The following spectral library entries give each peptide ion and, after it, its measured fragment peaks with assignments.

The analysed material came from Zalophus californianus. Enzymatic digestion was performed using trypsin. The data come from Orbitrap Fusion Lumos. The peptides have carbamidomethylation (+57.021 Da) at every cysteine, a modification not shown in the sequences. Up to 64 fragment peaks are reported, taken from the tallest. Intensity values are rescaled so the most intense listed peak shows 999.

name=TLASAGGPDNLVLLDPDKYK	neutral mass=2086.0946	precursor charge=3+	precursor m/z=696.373
	{159.08, 42} <AS internal>
	{173.13, 34}
	{175.12, 80}
	{185.09, 38} <PD-CO internal>
	{185.17, 38}
	{187.14, 999} <a2+>
	{199.18, 37}
	{201.12, 63}
	{212.10, 69} <GGP internal>
	{213.09, 58} <PD internal>
	{215.14, 414} <b2+>
	{221.13, 34}
	{243.14, 33}
	{244.17, 65}
	{286.18, 75} <b3+>
	{310.18, 77} <y2+>
	{327.13, 83} <PDN internal>
	{332.11, 60}
	{341.18, 103} <PDK internal>
	{355.20, 53} <b4-H2O+>
	{424.15, 41}
	{438.27, 77} <y3+>
	{504.25, 63} <PDKY internal>
	{521.28, 34}
	{537.23, 72}
	{554.26, 40}
	{608.29, 42}
	{625.30, 38}
	{632.34, 42} <y5-H2O+>
	{636.30, 36}
	{650.35, 614} <y5+>
	{652.26, 113}
	{687.41, 36}
	{703.38, 39}
	{712.33, 34}
	{747.38, 36} <y6-H2O+>
	{749.39, 48}
	{765.39, 247} <y6+>
	{765.92, 43}
	{766.38, 76}
	{769.35, 70}
	{781.30, 65}
	{783.37, 49}
	{793.93, 63} <y14++>
	{794.41, 47}
	{822.44, 131} <y15++>
	{857.95, 62} <y16++>
	{878.46, 197} <y7+>
	{901.47, 72} <y17++>
	{928.37, 118}
	{932.43, 36}
	{936.99, 128} <y18++>
	{947.49, 100}
	{950.49, 43}
	{991.55, 429} <y8+>
	{993.53, 46} <y19++>
	{1041.55, 65}
	{1046.46, 63}
	{1090.62, 346} <y9+>
	{1099.61, 42}
	{1100.61, 44}
	{1203.70, 93} <y10+>
	{1317.75, 61} <y11+>
	{1529.81, 42} <y13+>
Probability: 0.99

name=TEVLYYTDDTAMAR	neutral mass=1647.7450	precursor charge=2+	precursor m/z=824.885
	{136.08, 210} <immonium Y>
	{147.11, 188}
	{175.12, 202} <y1+>
	{183.15, 210}
	{185.17, 94} <VL-CO internal>
	{199.18, 88}
	{201.12, 108} <EV-CO internal>
	{203.10, 259} <a2+>
	{211.14, 252}
	{213.16, 56} <VL internal>
	{217.13, 230}
	{219.15, 55}
	{229.12, 59} <EV internal>
	{231.10, 999} <b2+>
	{243.11, 111}
	{245.13, 389}
	{249.16, 57}
	{260.20, 117}
	{266.16, 92}
	{284.17, 141}
	{324.23, 88}
	{330.17, 561} <b3+>
	{349.16, 67}
	{358.21, 240}
	{367.17, 63}
	{414.27, 133}
	{443.25, 68} <b4+>
	{443.30, 74}
	{453.27, 91}
	{460.24, 53}
	{471.30, 83}
	{477.26, 63}
	{478.24, 195}
	{495.27, 581}
	{498.31, 65}
	{549.28, 327} <y5+>
	{590.28, 77}
	{597.34, 78}
	{626.36, 106}
	{641.30, 53}
	{658.33, 199}
	{664.31, 223} <y6+>
	{776.42, 358}
	{779.34, 126} <y7+>
	{821.40, 106}
	{880.39, 406} <y8+>
	{922.44, 145}
	{966.53, 53}
	{992.51, 89}
	{1025.45, 59}
	{1033.48, 129}
	{1043.45, 753} <y9+>
	{1050.51, 165}
	{1151.56, 54}
	{1161.53, 90}
	{1179.56, 629}
	{1206.51, 657} <y10+>
	{1264.65, 76}
	{1277.56, 68}
	{1292.64, 327}
	{1319.60, 272} <y11+>
	{1377.74, 65}
	{1405.72, 177}
	{1418.67, 81} <y12+>
Probability: 0.98